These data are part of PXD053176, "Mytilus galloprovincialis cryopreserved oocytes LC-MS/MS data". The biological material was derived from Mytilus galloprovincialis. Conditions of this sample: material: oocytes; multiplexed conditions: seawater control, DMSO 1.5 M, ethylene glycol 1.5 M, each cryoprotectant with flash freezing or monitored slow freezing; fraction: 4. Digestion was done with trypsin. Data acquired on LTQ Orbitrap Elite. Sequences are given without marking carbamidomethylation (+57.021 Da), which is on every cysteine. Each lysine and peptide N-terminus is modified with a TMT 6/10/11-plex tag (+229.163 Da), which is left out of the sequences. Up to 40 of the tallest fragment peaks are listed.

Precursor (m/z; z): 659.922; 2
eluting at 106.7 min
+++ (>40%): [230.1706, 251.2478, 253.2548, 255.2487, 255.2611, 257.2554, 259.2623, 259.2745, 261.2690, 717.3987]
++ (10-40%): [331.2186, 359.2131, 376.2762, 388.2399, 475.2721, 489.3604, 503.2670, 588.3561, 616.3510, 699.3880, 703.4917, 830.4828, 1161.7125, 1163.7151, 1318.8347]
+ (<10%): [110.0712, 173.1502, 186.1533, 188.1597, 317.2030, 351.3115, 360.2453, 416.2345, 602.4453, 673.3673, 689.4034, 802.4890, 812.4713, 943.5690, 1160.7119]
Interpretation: EGSITIIK
ID confidence: firm, 99%
Modifications: only the fixed ones
Calculated mass: 1317.8273 Da
Share of listed intensity explained: 37%
Bonds covered: 7 of 7
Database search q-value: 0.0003
Organism: Mytilus galloprovincialis
Order taken from the database: none
Interpreted peaks: cleaved tag at 230.1706; a1 at 331.2186; b1 at 359.2131; y1 at 376.2762; a2 at 388.2399; b2 at 416.2345; a3 at 475.2721; y2 at 489.3604; b3 at 503.2670; a4 at 588.3561; y3 at 602.4453; b4 at 616.3510; a5 at 689.4034; b5-H2O at 699.3880; y4 at 703.4917; b5 at 717.3987; a6 at 802.4890; b6-H2O at 812.4713; b6 at 830.4828; b7 at 943.5690; precursor at 1318.8347